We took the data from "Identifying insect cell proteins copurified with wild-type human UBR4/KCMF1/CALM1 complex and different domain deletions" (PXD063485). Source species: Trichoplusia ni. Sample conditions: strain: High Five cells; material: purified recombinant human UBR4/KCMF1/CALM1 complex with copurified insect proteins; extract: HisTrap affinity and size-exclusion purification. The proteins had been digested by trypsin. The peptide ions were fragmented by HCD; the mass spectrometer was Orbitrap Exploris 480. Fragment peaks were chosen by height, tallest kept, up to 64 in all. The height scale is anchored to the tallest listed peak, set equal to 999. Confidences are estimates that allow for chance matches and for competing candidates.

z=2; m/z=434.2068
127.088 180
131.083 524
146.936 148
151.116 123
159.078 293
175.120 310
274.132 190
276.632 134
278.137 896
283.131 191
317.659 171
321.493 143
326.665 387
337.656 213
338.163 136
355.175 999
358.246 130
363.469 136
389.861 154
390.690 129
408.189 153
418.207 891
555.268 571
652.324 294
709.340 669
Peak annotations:
mz,ion
175.120,y1
418.207,y4
555.268,y5
278.137,y5²⁺
652.324,y6
326.665,y6²⁺
709.340,y7
355.175,y7²⁺
390.690,y8²⁺
159.078,b2
317.659,y6-H2O²⁺
131.083,a2
Likeliest peptide: SAGPHGGER
Estimated confidence: very high, 99%
Modified residues: none | Formula: C34H54N14O13 | Mass error: -0.5 ppm | Cleavages seen: 6 of 8 | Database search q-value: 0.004 | From protein: Sequestosome-1-like isoform X1 (LOC113496361, A0A7E5VT66) | Position in protein: 219-227 | Observed mass: 866.399 Da | Residues whose order the peaks leave open: G6-E8